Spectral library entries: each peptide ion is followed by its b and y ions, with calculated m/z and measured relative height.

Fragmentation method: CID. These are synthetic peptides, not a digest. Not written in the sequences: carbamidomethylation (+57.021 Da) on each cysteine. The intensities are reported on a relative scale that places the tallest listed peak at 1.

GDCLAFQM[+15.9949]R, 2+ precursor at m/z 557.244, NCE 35
175.119|0.040[y1] 299.144|0.030[y4^2+] 322.154|0.130[y2] 333.086|0.210[b3] 391.205|0.010[y6^2+] 446.170|0.160[b4]
450.213|0.420[y3] 471.220|0.400[y7^2+] 517.208|0.560[b5] 528.734|0.110[y8^2+] 597.281|1.000[y4] 664.276|0.280[b6]
668.318|0.850[y5] 781.403|0.200[y6] 792.334|0.090[b7] 939.370|0.040[b8]

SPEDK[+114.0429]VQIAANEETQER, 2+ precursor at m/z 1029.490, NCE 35
304.162|0.010[y2] 314.135|0.010[b3] 429.162|0.050[b4] 432.220|0.040[y3] 533.268|0.130[y4] 662.310|0.130[y5]
671.299|0.130[b5] 698.839|0.030[b12^2+] 770.368|0.360[b6] 791.353|0.140[y6] 815.413|0.060[y13^2+] 872.927|0.160[y14^2+]
898.427|0.200[b7] 905.396|0.310[y7] 937.448|0.100[y15^2+] 976.433|0.520[y8] 985.974|0.030[y16^2+] 1011.511|0.470[b8]
1047.470|1.000[y9] 1082.548|0.230[b9] 1153.585|0.150[b10] 1160.554|0.390[y10] 1267.628|0.040[b11] 1288.613|0.540[y11]
1387.681|0.210[y12] 1396.670|0.050[b12] 1525.713|0.050[b13] 1626.761|0.020[b14] 1629.819|0.040[y13] 1744.846|0.020[y14]
1754.819|0.020[b15] 1883.862|0.040[b16]

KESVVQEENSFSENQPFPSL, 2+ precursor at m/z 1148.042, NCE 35
444.245|0.040[b4] 463.255|0.040[y4] 543.314|0.070[b5] 560.308|0.290[y5] 565.770|0.040[b10^2+] 639.304|0.030[b11^2+]
671.372|0.080[b6] 682.820|0.030[b12^2+] 688.366|0.090[y6] 800.415|0.120[b7] 802.409|0.080[y7] 804.363|0.040[b14^2+]
868.392|0.120[b15^2+] 916.919|0.100[b16^2+] 929.457|0.220[b8] 931.452|0.080[y8] 990.453|0.190[b17^2+] 1018.484|0.280[y9]
1038.979|0.150[b18^2+] 1043.500|0.150[b9] 1082.495|1.000[b19^2+] 1130.532|0.690[b10] 1165.552|0.030[y10] 1252.584|0.080[y11]
1277.601|0.220[b11] 1364.633|0.080[b12] 1366.627|0.090[y12] 1493.675|0.100[b13] 1495.670|0.090[y13] 1607.718|0.110[b14]
1624.713|0.080[y14] 1735.777|0.610[b15] 1752.771|0.070[y15] 1832.830|0.010[b16] 1851.840|0.030[y16] 1950.908|0.040[y17]
1979.898|0.330[b17]

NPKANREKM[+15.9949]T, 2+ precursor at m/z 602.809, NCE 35
267.101|0.044[y2] 340.198|0.022[b3] 395.196|0.056[y3] 405.714|0.033[b7^2+] 411.235|0.011[b4] 433.213|0.022[y7^2+]
469.762|0.122[b8^2+] 497.261|1.000[y8^2+] 524.238|0.067[y4] 525.278|0.178[b5] 543.280|0.200[b9^2+] 545.787|0.367[y9^2+]
680.340|0.022[y5] 681.379|0.122[b6] 794.383|0.100[y6] 810.422|0.044[b7] 865.420|0.289[y7] 938.517|0.111[b8]
993.515|0.033[y8]

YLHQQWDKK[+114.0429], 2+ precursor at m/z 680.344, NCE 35
261.156|0.020[y1] 389.251|0.450[y2] 414.214|0.140[b3] 473.741|0.010[y6^2+] 504.278|0.070[y3] 542.272|1.000[b4]
598.812|0.060[y8^2+] 670.331|0.070[b5] 690.357|0.090[y4] 818.416|0.110[y5] 856.410|0.060[b6] 946.474|0.140[y6]
971.437|0.310[b7] 1083.533|0.060[y7]